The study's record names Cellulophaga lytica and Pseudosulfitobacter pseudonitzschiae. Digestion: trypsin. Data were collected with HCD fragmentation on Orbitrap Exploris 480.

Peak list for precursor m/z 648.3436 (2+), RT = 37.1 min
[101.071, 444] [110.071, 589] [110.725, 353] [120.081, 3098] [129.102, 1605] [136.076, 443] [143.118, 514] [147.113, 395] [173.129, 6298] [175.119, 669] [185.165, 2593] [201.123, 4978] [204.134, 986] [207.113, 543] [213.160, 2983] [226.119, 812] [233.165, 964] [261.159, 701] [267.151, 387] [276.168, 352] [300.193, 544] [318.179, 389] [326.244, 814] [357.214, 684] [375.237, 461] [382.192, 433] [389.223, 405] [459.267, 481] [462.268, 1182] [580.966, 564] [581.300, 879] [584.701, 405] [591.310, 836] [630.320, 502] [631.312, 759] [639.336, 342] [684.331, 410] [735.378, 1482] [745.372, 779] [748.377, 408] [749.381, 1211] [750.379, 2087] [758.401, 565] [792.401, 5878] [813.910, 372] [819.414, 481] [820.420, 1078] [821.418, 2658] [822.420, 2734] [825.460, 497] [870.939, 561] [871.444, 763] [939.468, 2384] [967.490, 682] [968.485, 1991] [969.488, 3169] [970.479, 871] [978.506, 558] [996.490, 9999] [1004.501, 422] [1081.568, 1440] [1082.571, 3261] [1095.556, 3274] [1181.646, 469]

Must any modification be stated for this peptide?
The answer is no.

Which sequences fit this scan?
SLVGFGSWSVTR (99%)

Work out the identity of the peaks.
996.490 y9+
173.129 a2+
792.401 y7+
201.123 b2+
1095.556 y10+
120.081 immonium F
213.160 int(LV)
185.165 int(LV-CO)
939.468 y8+
735.378 y6+
462.268 y4+
357.214 b4+
175.119 y1+
300.193 b3+
630.320 b7-H2O+
375.237 y3+
276.168 y2+
639.336 precursor-H2O++

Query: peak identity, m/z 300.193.
m/z 300.193 is assigned as b3+, that is, the first 3 residues (SLV), charge 1+.

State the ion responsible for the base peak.
Ion: y9+. m/z: 996.490. Corresponds to the last 9 residues (GFGSWSVTR), charge 1+.

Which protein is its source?
Histone family protein DNA-binding protein (Celly_3180, F0REI2, Cellulophaga lytica), residues 43 to 54.